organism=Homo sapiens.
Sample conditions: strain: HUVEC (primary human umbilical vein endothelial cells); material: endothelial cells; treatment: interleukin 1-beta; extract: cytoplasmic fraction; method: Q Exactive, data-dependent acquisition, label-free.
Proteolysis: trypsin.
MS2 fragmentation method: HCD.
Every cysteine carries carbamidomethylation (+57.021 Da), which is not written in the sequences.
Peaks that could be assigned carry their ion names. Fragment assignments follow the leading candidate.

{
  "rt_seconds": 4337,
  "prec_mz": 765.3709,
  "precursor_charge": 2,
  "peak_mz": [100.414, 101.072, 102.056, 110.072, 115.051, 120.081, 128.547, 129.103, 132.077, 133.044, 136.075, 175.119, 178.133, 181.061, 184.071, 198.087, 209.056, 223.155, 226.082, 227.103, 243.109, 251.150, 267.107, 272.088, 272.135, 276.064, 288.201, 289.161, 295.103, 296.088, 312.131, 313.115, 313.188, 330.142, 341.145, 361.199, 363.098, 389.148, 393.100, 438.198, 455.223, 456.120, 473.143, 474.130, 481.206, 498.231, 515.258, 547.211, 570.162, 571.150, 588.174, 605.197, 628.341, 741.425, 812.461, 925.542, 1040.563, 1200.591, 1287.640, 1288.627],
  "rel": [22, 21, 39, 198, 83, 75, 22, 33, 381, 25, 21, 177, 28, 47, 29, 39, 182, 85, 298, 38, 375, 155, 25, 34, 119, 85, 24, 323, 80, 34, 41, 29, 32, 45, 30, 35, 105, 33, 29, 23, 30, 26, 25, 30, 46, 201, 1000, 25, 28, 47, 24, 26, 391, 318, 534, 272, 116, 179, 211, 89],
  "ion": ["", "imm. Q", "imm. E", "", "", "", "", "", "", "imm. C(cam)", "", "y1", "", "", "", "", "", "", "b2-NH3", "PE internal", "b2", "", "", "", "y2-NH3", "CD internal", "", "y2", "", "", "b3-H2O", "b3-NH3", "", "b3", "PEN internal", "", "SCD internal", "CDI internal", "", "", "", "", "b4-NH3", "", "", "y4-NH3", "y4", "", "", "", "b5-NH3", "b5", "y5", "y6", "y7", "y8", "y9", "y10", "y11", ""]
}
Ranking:
- NQSCDIALLPENR [0.99]
Modifications: only the fixed ones
Intensity explained: 71%
Bond coverage: 10 of 12
Protein match: Receptor-type tyrosine-protein phosphatase beta (PTPRB, P23467)
Residues: 1716-1728
Observed mass: 1528.727 Da
Residues whose order the peaks leave open: N1-Q2, P10-E11